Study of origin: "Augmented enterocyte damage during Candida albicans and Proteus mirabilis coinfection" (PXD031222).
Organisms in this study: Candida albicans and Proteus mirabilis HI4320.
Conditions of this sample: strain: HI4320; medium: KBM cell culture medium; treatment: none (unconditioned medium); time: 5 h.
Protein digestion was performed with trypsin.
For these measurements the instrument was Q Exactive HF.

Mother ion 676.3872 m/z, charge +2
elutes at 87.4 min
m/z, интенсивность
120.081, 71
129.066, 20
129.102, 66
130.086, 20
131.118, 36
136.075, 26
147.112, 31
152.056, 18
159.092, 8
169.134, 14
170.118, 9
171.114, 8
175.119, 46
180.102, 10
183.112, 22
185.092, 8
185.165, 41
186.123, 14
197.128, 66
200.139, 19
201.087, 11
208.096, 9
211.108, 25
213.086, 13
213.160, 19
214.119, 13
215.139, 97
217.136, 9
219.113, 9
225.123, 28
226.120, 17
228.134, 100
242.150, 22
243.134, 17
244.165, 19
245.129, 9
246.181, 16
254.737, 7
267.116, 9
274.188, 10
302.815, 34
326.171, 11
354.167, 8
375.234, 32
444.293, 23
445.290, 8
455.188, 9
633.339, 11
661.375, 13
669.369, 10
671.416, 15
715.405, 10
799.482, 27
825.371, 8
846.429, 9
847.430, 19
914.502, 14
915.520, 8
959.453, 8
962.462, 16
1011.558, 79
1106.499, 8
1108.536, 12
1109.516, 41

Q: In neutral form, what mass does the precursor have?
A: From (m/z − 1.00728) × 2 we get 1350.760 Da.

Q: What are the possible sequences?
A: LNLPDQNIAVVR (prob. 0.99)

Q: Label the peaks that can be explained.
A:
  228.134 b2
  1011.558 y9
  175.119 y1
  799.482 y7
  211.108 b2-NH3
  444.293 y4
  200.139 a2
  671.416 y6
  914.502 y8
  326.171 internal LPD
  274.188 y2
  455.188 internal PDQN

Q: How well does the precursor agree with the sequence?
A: The m/z calculates to 676.3883, so the error is -1.6 ppm.

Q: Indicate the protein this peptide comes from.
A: Phosphate-binding protein PstS (pstS, B4EZJ5, Proteus mirabilis), residues 148 to 159.